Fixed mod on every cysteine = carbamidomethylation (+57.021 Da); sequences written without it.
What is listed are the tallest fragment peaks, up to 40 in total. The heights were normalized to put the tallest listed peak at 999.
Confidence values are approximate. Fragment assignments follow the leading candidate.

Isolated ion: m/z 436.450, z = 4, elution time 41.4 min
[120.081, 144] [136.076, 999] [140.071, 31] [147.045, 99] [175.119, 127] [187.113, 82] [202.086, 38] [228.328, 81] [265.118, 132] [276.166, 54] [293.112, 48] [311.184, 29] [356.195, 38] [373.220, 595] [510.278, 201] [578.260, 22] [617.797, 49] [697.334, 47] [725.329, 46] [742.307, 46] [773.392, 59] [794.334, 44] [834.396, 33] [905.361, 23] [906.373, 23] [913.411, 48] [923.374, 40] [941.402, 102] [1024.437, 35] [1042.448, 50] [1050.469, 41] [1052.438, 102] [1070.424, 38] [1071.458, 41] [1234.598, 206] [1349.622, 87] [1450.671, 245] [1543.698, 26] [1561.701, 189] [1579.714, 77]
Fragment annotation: y1 +R at 175.119 | y2 +T at 276.166 | y3 +P at 373.220 | y3++ at 187.113 | y4 +H at 510.278 | y9 at 1234.598 | y9++ at 617.797 | y10 +D at 1349.622 | y11 +T at 1450.671 | y12 +E at 1579.714 | b2 +YE at 293.112 | b6 at 794.334 | b7 +E at 923.374 | y3-NH3 at 356.195 | y12-H2O at 1561.701 | b7-H2O at 905.361 | a2 at 265.118 | internal EREY at 578.260 | F immonium at 120.081 | Y immonium at 136.076
Plausible peptides:
1) YETDEREYFHPTR (firm, 99%)
Mods: none; Molecular formula: C77H107N21O26; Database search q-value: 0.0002; Protein match: PilC2 (pilC2, B6SE68); Residues: 204-216; Neutral mass: 1741.771 Da

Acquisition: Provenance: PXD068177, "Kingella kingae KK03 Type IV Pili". The specimen is from Kingella kingae PYKK081. The sample: strain: KK03; genotype: wild type; material: purified type IV pili; medium: chocolate agar. The peptides come from proteins digested with trypsin. Instrument of acquisition: Orbitrap Exploris 480.